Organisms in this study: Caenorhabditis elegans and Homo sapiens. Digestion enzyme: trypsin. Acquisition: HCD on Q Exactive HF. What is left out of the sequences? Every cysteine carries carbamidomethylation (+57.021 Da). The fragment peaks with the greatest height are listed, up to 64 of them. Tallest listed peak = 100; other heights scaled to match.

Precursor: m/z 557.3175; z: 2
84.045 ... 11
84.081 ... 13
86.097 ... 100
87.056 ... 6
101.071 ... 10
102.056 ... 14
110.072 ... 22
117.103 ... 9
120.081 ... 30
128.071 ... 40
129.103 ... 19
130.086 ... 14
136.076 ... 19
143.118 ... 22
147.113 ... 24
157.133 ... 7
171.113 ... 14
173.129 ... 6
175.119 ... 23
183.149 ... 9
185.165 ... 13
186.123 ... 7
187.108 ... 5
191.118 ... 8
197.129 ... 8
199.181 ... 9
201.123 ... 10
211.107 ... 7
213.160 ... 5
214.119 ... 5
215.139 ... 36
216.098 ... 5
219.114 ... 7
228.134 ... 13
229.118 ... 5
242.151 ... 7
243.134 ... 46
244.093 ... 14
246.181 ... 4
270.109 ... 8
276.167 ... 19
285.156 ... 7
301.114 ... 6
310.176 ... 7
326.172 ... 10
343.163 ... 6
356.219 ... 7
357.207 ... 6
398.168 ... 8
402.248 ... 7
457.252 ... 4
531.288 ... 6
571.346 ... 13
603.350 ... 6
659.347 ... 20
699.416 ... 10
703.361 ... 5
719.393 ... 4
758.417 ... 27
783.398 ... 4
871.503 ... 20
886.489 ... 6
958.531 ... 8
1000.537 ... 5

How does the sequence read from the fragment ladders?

The precursor m/z of 557.3175 at charge 2+ translates to a neutral mass of 1112.620 Da.

The y series is read from the C-terminus and starts from water plus a proton (19.018):
y1 175.119: +156.101 = R
y3 402.248: +227.129 = a gap consistent with A + R, or L/I + N, or Q + V
y4 531.288: +129.040 = E
y5 659.347: +128.059 = Q
y6 758.417: +99.070 = V
y7 871.503: +113.086 = L/I
y8 1000.537: +129.034 = E
MH+ exceeds the last y ion by 113.09, corresponding to L/I

Here is the b series, read from the N-terminus and starting from a proton (1.007):
b2 243.134: +242.127 = a gap consistent with E + L/I, or K + N
b3 356.219: +113.085 = L/I

Together the steps give LELVQE[gap 227.129]R, with each open stretch written as its mass. Mass does not tell L from I, so L stands for either.

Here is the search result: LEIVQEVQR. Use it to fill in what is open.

- VQ: calculated 227.127, observed 227.129
Whole peptide: calculated 1112.619 Da, measured 1112.620.

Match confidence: confident, 99%
Explained peaks: imm(E-H2O) = 84.045; imm(L/I) = 86.097; imm(Q) = 101.071; imm(E) = 102.056; y1 = 175.119; a2 = 215.139; b2 = 243.134; b3 = 356.219; y3 = 402.248; y4 = 531.288; y5 = 659.347; y6 = 758.417; y7 = 871.503; y8 = 1000.537